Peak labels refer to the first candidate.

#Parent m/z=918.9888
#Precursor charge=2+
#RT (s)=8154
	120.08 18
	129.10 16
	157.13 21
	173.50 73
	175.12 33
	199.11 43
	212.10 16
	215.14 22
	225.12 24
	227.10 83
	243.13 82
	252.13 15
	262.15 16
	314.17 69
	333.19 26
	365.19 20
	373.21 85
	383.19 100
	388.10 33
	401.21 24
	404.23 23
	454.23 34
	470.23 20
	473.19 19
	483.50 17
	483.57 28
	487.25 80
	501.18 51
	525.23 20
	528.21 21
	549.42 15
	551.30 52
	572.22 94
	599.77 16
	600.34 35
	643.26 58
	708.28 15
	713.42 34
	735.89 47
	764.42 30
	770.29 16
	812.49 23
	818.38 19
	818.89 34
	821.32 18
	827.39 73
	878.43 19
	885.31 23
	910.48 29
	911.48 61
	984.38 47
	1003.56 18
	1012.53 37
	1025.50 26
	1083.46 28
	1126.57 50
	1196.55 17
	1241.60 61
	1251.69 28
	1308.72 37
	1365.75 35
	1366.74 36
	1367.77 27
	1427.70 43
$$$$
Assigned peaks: 373.21 (y3) | 487.25 (y4) | 600.34 (y5) | 713.42 (y6) | 812.49 (y7) | 1251.69 (y11) | 1308.72 (y12) | 1365.75 (y13) | 243.13 (b2) | 314.17 (b3) | 401.21 (b4) | 1025.50 (b11) | 129.10 (y1-H2O) | 470.23 (y4-NH3) | 225.12 (b2-H2O) | 383.19 (b4-H2O) | 454.23 (b5-H2O) | 215.14 (a2) | 910.48 (p-NH3^2) | 212.10 (int. GGP) | 1366.74 (y13 M+1)
Top hit: (fo)-TLASAGGPDNLVLLNPEK [medium, 75%]; alternatively T(fo)LASAGGPDNLVLLNPEK [very low, 10%]
Precursor neutral mass: 1835.963 Da

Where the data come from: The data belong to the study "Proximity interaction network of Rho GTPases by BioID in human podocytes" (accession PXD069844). The sample was taken from Homo sapiens. Recorded for this sample: material: immortalized podocytes, streptavidin pulldown; treatment: BioID bait Cdc42; genotype: wild type. Cleavage enzyme: trypsin. What were the spectra measured on? Orbitrap Fusion.